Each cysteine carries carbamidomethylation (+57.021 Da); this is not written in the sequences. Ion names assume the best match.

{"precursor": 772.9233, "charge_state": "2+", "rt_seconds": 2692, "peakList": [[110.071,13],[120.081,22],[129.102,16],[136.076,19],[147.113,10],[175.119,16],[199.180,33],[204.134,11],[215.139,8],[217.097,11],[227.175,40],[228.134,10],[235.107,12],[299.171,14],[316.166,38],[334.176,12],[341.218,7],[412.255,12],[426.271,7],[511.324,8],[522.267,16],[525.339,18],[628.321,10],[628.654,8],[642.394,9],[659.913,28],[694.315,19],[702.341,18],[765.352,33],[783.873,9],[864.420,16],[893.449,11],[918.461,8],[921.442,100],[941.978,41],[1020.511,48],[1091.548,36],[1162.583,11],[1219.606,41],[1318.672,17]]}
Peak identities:
m/z 175.119: y1 +R
m/z 522.267: y4 +AFE
m/z 694.315: y6 +GD
m/z 765.352: y7 +A
m/z 864.420: y8 +V
m/z 921.442: y9 +G
m/z 1020.511: y10 +V
m/z 1091.548: y11 +A
m/z 1162.583: y12 +A
m/z 1219.606: y13 +G
m/z 1318.672: y14 +V
m/z 227.175: b2 +LL
m/z 525.339: b6
m/z 199.180: a2
m/z 228.134: int(VGA)
m/z 299.171: int(VGAA)
m/z 341.218: int(LVGA)
m/z 120.081: immonium F
Call: LLVGAAVGVAGDAFER [0.99]
Modifications: none; Molecular formula: C69H113N19O21; Calculated mass: 1543.8358 Da; Error: -2.5 ppm; Share of listed intensity explained: 61%; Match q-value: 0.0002; Source protein: Inosine-5'-monophosphate dehydrogenase (guaB, A0A2A2UNS0); Residues whose order the peaks leave open: G11-D12, A13-E15

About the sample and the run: The sample was digested using trypsin. Data were collected with HCD fragmentation on Orbitrap Exploris 480.